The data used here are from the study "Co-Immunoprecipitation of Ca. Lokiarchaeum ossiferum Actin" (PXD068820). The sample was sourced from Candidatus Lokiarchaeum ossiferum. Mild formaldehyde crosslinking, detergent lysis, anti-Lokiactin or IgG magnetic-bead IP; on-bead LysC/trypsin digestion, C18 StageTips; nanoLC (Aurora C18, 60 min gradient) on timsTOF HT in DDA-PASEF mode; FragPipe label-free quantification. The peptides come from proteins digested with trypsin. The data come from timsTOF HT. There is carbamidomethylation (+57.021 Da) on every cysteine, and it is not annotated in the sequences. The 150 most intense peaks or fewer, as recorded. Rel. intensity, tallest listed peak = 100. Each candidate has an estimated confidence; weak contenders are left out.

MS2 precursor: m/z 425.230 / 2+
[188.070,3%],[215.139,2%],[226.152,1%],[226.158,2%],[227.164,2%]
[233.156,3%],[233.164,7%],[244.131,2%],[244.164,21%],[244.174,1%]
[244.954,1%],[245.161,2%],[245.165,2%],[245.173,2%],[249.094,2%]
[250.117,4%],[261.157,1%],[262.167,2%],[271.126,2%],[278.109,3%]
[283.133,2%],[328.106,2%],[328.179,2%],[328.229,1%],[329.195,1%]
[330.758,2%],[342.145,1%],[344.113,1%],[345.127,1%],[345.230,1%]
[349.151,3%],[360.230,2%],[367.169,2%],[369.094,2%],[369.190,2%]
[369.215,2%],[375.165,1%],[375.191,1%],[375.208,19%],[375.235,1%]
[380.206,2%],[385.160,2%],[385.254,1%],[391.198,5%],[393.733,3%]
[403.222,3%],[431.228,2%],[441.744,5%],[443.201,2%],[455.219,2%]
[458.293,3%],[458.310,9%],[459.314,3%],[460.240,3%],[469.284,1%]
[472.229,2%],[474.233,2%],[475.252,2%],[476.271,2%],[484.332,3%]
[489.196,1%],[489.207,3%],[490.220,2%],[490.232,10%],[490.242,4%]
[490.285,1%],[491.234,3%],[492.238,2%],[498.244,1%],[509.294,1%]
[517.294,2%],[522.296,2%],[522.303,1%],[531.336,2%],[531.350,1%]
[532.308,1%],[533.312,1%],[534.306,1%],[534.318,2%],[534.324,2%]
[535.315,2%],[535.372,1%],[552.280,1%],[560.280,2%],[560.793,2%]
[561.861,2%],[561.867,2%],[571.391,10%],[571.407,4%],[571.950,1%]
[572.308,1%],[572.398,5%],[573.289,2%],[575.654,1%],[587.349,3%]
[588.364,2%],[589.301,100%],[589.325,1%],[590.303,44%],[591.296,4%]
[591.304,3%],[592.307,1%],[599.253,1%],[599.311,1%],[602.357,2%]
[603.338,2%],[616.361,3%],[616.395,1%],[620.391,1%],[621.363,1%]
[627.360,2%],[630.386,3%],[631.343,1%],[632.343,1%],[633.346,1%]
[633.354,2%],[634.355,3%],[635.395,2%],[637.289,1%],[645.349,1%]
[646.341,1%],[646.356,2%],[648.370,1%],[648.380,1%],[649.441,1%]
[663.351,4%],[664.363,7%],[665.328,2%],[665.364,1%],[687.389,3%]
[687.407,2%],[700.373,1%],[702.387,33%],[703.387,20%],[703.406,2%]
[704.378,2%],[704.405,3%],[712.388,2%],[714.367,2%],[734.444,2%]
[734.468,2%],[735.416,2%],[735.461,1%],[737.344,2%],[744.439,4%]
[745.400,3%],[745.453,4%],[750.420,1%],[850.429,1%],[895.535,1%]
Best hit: FIVDMPK
ID confidence: probable, 95%
PTMs: none
Formula: C40H64N8O10S
Monoisotopic mass: 848.4466 Da
Matched intensity: 49%
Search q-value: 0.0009
Source protein: Aromatic-amino-acid aminotransferase 2 (NEF87_002444, A0ABY6HUD6)
Location: 309-315
Species: Candidatus Lokiarchaeum
Neutral mass: 848.445 Da
Residues the ladder does not order: P6-K7
Interpreted peaks:
m/z 233.16: a2
m/z 244.16: y2
m/z 261.16: b2
m/z 360.23: b3
m/z 375.21: y3
m/z 472.23: y4-H2O
m/z 475.25: b4
m/z 490.23: y4
m/z 491.23: y4 isotope
m/z 589.30: y5
m/z 590.30: y5 isotope
m/z 591.30: y5 2nd isotope
m/z 592.31: y5 3rd isotope
m/z 702.39: y6
m/z 703.39: y6 isotope